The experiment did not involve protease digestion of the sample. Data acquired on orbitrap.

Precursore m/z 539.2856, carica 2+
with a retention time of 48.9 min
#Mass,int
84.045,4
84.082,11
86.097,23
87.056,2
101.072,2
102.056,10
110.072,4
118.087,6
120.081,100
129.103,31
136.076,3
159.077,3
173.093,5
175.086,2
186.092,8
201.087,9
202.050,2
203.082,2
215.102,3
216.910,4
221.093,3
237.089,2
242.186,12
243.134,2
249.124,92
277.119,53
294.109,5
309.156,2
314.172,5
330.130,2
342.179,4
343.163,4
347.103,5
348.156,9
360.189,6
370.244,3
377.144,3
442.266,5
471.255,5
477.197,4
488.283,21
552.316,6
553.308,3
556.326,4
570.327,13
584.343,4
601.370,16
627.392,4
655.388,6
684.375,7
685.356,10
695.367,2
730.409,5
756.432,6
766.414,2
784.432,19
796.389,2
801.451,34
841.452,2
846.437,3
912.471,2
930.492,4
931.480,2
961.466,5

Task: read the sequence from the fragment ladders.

The precursor sits at m/z 539.2856 with charge 2+, so the neutral mass is 1076.557 Da.

Stepping through the y ions from the C-terminus, beginning from water plus a proton (19.018):
y1 118.087: +99.069 = V
y3 360.189: +242.102 = a gap consistent with N + Q
y4 488.283: +128.094 = K
y5 601.370: +113.087 = L/I
y6 730.409: +129.039 = E
y7 801.451: +71.042 = A
y8 930.492: +129.041 = E
Difference between MH+ and the last y ion: 147.07 = F

The b ions, taken from the N-terminus, build up from a proton (1.007):
b2 277.119: +276.112 = a gap consistent with E + F
b3 348.156: +71.037 = A
b4 477.197: +129.041 = E
b? 846.437: +369.240 = a stretch of undetermined residues
MH+ less water exceeds the last b ion by 213.12, corresponding to a gap consistent with G + R, or N + V

Given the precursor mass, the b ion at 846.437 and the y ion at 360.189 break bonds that are 128.05 apart: Q
Given the precursor mass, the b ion at 846.437 and the y ion at 118.087 break bonds that are 114.05 apart: N

Peptide: FEAELKQNV | calculated mass: 1076.550 Da. The mass differences alone cannot distinguish L from I.

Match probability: 0.99
Ions assigned:
- y1 +V, 118.087
- y3 +QN, 360.189
- y4 +K, 488.283
- y5 +L, 601.370
- y6 +E, 730.409
- y7 +A, 801.451
- y8 +E, 930.492
- b2 +FE, 277.119
- b3 +A, 348.156
- b4 +E, 477.197
- b7 +LKQ, 846.437
- y2-NH3, 215.102
- y3-H2O, 342.179
- y3-NH3, 343.163
- y4-NH3, 471.255
- y5-NH3, 584.343
- a2, 249.124
- EA-CO internal, 173.093
- EA internal, 201.087
- LK internal, 242.186
- EL internal, 243.134
- AEL internal, 314.172
- EAE internal, 330.130
- LKQ internal, 370.244
- AELK internal, 442.266
- imm(E-H2O), 84.045
- imm(K-NH3), 84.082
- imm(L/I), 86.097
- imm(N), 87.056
- imm(Q), 101.072
- imm(E), 102.056
- imm(F), 120.081